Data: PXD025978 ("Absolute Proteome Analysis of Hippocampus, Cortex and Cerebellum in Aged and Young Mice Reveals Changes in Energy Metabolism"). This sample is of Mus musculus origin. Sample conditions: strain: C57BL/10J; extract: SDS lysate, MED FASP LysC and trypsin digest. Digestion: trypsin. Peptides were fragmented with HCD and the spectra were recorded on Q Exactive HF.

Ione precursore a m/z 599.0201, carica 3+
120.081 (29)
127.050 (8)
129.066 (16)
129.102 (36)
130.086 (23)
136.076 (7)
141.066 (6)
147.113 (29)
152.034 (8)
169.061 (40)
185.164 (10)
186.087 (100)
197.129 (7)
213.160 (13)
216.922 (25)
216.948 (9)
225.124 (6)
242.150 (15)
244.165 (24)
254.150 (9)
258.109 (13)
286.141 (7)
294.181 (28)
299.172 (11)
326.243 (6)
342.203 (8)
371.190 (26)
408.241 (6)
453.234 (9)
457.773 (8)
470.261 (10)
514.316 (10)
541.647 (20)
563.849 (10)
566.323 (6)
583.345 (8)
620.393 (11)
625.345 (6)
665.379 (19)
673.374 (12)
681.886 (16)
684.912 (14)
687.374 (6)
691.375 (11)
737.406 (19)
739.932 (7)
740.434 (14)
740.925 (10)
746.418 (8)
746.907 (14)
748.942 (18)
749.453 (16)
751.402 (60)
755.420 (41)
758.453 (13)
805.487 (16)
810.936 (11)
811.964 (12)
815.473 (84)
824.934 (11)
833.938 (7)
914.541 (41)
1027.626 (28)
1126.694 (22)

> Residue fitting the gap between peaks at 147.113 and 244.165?
Gap 97.052: proline (P), residue mass 97.053.

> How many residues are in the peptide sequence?
It contains 17 residues.

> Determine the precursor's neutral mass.
1794.038 Da, found by subtracting 1.00728 from the m/z and multiplying the difference by 3.

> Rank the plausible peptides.
GQIQEIVLVGGSTRIPK (confident, 99%)

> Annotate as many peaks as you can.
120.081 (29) ?
127.050 (8) ?
129.066 (16) ?
129.102 (36) y1-H2O
130.086 (23) y1-NH3
136.076 (7) ?
141.066 (6) ?
147.113 (29) y1
152.034 (8) ?
169.061 (40) b2-NH3
185.164 (10) internal IV-CO
186.087 (100) b2
197.129 (7) ?
213.160 (13) internal IV
216.922 (25) ?
216.948 (9) ?
225.124 (6) ?
242.150 (15) internal QI
244.165 (24) y2
254.150 (9) ?
258.109 (13) internal QE
286.141 (7) ?
294.181 (28) ?
299.172 (11) b3
326.243 (6) internal IVL
342.203 (8) internal EIV
371.190 (26) internal IQE
408.241 (6) y8 2+
453.234 (9) ?
457.773 (8) y9 2+
470.261 (10) internal QEIV
514.316 (10) y10 2+
541.647 (20) ?
563.849 (10) y11 2+
566.323 (6) ?
583.345 (8) ?
620.393 (11) y12 2+
625.345 (6) ?
665.379 (19) ?
673.374 (12) ?
681.886 (16) ?
684.912 (14) y13 2+
687.374 (6) ?
691.375 (11) ?
737.406 (19) ?
739.932 (7) y14-H2O 2+
740.434 (14) y7-H2O
740.925 (10) ?
746.418 (8) ?
746.907 (14) ?
748.942 (18) y14 2+
749.453 (16) ?
751.402 (60) b7-NH3
755.420 (41) ?
758.453 (13) y7
805.487 (16) y15 2+
810.936 (11) ?
811.964 (12) ?
815.473 (84) y8
824.934 (11) ?
833.938 (7) ?
914.541 (41) y9
1027.626 (28) y10
1126.694 (22) y11

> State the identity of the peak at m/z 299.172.
The peak at m/z 299.172 comes from b3, that is, the first 3 residues (GQI), charge 1+.

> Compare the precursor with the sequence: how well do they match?
The m/z calculates to 599.0194, so the error is +1.2 ppm.

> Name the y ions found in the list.
y1, y2, y7, y8, y9, y10, y11, y12, y13, y14 and y15.